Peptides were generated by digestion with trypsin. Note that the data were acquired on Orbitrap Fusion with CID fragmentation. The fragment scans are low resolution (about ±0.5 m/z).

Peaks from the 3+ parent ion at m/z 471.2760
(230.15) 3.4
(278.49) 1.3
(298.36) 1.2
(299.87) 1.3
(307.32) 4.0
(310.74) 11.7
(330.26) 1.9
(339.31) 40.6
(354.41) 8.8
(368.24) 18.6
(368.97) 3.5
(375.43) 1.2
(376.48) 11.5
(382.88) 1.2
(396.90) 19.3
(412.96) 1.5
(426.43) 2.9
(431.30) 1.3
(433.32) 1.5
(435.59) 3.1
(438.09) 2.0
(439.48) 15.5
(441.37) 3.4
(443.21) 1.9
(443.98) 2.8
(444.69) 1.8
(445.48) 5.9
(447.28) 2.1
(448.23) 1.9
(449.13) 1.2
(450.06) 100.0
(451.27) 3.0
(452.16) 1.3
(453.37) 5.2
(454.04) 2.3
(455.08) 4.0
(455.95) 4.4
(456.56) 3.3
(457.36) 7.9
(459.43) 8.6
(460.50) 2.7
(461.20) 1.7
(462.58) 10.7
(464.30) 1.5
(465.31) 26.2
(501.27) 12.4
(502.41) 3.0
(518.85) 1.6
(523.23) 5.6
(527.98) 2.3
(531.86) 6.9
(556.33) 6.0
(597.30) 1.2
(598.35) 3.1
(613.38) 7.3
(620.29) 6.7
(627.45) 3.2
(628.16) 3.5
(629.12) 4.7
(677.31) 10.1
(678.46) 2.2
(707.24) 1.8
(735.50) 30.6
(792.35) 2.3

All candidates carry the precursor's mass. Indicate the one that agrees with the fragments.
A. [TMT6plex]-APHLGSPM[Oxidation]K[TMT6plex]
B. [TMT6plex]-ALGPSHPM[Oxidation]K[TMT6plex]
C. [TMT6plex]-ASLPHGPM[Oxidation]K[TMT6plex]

Candidate C.

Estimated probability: 0.99
Peaks accounted for: 310.74 (y3 2+), 339.31 (y4 2+), 368.24 (b5 2+), 396.90 (b6 2+), 465.31 (precursor-H2O 3+), 501.27 (b3), 502.41 (b3 M+1), 523.23 (y2), 556.33 (y8 2+), 598.35 (b4), 620.29 (y3), 677.31 (y4), 678.46 (y4 M+1), 735.50 (b5), 792.35 (b6)